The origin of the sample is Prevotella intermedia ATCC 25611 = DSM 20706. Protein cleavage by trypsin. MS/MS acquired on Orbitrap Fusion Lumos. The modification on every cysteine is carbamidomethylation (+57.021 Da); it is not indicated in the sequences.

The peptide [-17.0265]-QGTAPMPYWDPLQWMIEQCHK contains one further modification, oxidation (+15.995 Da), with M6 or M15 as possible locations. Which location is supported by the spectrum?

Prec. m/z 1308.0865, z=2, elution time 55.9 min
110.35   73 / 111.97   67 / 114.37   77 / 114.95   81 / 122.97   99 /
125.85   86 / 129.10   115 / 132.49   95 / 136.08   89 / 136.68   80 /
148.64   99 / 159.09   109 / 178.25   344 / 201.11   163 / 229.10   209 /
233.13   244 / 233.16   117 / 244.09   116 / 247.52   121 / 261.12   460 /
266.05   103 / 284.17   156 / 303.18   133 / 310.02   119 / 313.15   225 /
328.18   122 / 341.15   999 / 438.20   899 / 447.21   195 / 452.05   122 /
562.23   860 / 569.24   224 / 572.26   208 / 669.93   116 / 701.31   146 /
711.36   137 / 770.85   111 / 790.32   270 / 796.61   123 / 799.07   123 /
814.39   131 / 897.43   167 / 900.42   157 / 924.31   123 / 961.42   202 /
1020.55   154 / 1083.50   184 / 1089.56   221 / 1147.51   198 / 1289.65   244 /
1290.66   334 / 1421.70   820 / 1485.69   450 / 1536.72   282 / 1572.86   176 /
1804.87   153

The signal assigned to b6 at 569.24, y7 at 961.42 and y11 at 1485.69 is compatible with M15 and not with M6. The modification lies on M15, hence [-17.0265]-QGTAPMPYWDPLQWM[+15.9949]IEQCHK.

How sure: high
Assigned peaks:
mz,ion
341.15,b4
438.20,b5
562.23,internal PYWD
1421.70,y11-CH4SO
1485.69,y11
1536.72,y12-CH4SO
790.32,internal PMPYWD
313.15,a4
569.24,b6
572.26,y4
961.42,y7
1147.51,y8
447.21,internal PYW
897.43,y7-CH4SO
284.17,y2
701.31,y5
814.39,y6
129.10,y1-H2O
159.09,imm. W
136.08,imm. Y